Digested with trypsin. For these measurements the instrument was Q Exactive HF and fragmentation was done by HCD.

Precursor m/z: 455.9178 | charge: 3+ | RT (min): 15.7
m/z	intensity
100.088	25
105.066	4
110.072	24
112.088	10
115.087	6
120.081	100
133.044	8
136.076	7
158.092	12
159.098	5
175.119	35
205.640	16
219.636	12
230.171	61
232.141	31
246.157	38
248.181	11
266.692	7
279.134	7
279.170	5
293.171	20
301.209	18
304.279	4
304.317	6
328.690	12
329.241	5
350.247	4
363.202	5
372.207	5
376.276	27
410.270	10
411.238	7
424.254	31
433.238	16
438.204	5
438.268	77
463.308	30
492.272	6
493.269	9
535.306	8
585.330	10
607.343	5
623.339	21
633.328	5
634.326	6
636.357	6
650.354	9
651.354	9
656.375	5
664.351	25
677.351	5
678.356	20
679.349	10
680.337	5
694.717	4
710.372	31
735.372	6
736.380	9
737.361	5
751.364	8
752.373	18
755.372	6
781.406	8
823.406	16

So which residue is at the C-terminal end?
Lysine, symbol K.

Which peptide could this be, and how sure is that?
(+229.16)-AHFASC(+57.02)SK(+229.16), probability 99%

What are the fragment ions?
120.081: imm F, 438.268: b(2), 230.171: intact tag, 710.372: y(4), 463.308: y(2), 376.276: y(1), 110.072: imm H, 623.339: y(3), 293.171: b(3)²⁺, 301.209: b(1), 219.636: b(2)²⁺, 328.690: b(4)²⁺, 410.270: a(2), 585.330: b(3), 133.044: imm C(cam), 781.406: y(5), 372.207: b(5)²⁺, 363.202: b(5)-H2O²⁺, 656.375: b(4)

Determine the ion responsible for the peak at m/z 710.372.
That's y(4) at m/z 710.372, in other words the last 4 residues (SCSK), charge 1+.

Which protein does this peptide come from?
Zinc finger protein 512B (Zfp512b, A0A8I6AJD9), residues 902 to 909.